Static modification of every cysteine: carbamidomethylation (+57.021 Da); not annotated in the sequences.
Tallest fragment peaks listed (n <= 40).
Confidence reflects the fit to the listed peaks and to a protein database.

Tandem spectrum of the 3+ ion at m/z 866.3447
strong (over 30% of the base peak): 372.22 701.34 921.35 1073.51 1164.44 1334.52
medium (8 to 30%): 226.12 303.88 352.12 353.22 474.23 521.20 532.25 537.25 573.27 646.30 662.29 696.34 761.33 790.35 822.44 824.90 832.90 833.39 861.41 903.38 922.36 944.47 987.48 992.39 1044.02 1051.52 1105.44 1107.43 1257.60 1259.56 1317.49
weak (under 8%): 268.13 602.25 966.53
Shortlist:
1. VPNFDQSDSDGDGVGDACDNCPQK 99%
PTMs: only the fixed ones
Calculated mass: 2596.0078 Da
Precursor mass error: +1.7 ppm
Share of listed intensity explained: 54%
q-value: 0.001
Residues whose order the peaks leave open: V1-D5, S7-D8, S9-D10, G11-G13, P22-K24
Peak annotations:
226.12,PQ internal
372.22,y3
532.25,y4
573.27,b5
602.25,PNFDQ internal
646.30,y5
701.34,b6
761.33,y6
903.38,b8
921.35,y7
992.39,y8
1105.44,b10
1107.43,y9
1164.44,y10
1317.49,b13-NH3
1334.52,b13

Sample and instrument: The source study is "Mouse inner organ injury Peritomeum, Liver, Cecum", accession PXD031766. The origin of the sample is Mus musculus. NHS-EZ-LINK biotin-labeled matrix pulled down with streptavidin; FASP digestion with Lys-C and trypsin; nano-LC C18 (HSS T3, 105 min gradient) on Q Exactive HF, data-dependent top 10, label-free quantification. The sample: strain: C57BL/6J; genotype: wild type; material: peritoneum; site: distant wound; treatment: surface matrix labeling with NHS-biotin and distant injury; time: 24 hours post injury; extract: streptavidin pulldown of biotin-labeled matrix. The enzyme used for digestion was trypsin. MS2 spectra: HCD, acquired on Q Exactive HF.